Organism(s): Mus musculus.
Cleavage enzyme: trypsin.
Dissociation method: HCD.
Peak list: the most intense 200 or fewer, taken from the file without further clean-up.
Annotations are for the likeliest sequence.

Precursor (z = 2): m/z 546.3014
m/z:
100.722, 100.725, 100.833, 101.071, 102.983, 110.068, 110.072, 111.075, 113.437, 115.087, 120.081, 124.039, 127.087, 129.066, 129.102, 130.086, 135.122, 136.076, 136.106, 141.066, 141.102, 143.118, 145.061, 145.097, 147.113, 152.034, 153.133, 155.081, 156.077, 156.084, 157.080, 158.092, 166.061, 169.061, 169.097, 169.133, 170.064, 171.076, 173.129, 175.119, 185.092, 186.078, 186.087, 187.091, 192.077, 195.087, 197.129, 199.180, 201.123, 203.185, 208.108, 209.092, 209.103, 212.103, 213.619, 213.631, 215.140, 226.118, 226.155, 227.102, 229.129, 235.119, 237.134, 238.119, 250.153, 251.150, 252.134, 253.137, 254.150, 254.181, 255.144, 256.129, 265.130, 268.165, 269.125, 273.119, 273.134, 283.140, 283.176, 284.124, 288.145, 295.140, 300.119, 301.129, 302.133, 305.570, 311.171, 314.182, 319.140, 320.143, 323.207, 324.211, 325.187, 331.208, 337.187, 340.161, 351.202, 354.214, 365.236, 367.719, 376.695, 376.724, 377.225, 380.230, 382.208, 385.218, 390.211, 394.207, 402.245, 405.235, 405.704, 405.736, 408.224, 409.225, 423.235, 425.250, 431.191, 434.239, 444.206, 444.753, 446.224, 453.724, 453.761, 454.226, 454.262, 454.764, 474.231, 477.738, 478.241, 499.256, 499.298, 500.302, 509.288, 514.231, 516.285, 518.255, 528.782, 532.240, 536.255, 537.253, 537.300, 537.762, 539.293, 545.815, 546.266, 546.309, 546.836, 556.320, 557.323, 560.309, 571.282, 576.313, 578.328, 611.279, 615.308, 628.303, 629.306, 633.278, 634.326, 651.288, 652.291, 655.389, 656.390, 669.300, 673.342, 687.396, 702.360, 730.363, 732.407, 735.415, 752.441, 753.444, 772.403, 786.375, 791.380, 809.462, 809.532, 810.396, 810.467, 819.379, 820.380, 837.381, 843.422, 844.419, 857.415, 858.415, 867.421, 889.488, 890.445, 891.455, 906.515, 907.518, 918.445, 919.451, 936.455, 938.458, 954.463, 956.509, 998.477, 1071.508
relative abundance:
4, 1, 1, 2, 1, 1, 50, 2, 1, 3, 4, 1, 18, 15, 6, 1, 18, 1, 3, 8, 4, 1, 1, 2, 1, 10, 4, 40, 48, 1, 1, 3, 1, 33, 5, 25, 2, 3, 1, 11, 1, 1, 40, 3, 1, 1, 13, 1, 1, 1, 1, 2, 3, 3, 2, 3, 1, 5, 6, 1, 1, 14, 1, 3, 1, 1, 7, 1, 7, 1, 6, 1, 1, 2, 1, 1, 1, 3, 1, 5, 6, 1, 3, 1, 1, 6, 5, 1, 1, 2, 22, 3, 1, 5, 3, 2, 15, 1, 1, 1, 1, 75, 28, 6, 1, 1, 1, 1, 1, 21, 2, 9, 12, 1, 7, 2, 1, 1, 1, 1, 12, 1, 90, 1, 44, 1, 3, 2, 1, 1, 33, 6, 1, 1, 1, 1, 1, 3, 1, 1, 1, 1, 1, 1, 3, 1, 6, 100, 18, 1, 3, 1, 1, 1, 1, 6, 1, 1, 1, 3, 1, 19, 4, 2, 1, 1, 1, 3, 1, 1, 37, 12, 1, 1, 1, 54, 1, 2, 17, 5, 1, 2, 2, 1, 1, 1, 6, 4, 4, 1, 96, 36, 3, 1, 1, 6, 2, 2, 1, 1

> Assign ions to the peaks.
mz,ion
175.119,y1
331.208,y3
402.245,y4
499.298,y5
556.320,y6
655.389,y7
752.441,y8
376.724,y8++
809.462,y9
405.235,y9++
906.515,y10
453.761,y10++
186.087,b2
283.140,b3
340.161,b4
314.182,y3-NH3
385.218,y4-NH3
539.293,y6-NH3
735.415,y8-NH3
889.488,y10-NH3
169.061,b2-NH3
265.130,b3-H2O
158.092,a2
255.144,a3
537.300,p-H2O++
127.087,internal PG-CO
129.066,internal AG
141.102,internal PA-CO
155.081,internal PG
169.097,internal PA
169.133,internal PV-CO
197.129,internal PV
226.118,internal QP
252.134,internal PGP
254.150,internal GPV
311.171,internal GPVG
325.187,internal VGPA
351.202,internal PGPV
408.224,internal PGPVG
101.071,immonium Q
156.084,internal PG 13C
170.064,b2-NH3 13C
187.091,b2 13C
253.137,internal PGP 13C
377.225,y8++ 13C
405.736,y9++ 13C
409.225,internal PGPVG 13C
454.262,y10++ 13C
454.764,y10++ 13C2
500.302,y5 13C
557.323,y6 13C
656.390,y7 13C
753.444,y8 13C
810.467,y9 13C
907.518,y10 13C

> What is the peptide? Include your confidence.
GQPGPVGPAGVR
Confidence: high